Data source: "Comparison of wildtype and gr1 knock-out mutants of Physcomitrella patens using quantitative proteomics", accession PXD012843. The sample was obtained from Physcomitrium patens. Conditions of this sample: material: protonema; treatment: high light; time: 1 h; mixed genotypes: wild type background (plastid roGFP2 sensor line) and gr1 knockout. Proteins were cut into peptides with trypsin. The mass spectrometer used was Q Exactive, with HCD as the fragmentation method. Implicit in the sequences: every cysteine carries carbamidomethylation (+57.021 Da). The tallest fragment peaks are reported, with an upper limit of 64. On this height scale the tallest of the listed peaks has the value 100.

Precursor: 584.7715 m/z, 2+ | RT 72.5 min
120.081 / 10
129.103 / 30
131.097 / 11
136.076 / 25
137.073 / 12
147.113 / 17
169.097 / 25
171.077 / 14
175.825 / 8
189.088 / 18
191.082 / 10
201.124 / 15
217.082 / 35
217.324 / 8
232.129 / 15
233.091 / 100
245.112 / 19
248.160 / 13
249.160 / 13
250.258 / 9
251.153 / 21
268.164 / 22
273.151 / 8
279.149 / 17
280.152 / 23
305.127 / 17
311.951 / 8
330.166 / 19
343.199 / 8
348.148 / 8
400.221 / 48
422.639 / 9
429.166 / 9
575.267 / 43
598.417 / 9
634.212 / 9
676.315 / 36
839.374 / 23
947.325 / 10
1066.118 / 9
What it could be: {"TDLYTPDDTK": "very strong, 99%"}
Mods: none
Precursor error: -0.9 ppm
Source protein: Beta-fructofuranosidase (LOC112283601, A0A2K1KFF0)
Protein positions: 311-320
Protein's organism: Physcomitrium patens
Observed mass: 1167.528 Da
Stretches of unproven order: T1-D2, P6-D8
Assignments: 575.267 y5, 676.315 y6, 217.082 b2, 129.103 y1-18, 136.076 immonium Y, 839.374 y7, 330.166 b3, 189.088 a2, 147.113 y1, 248.160 y2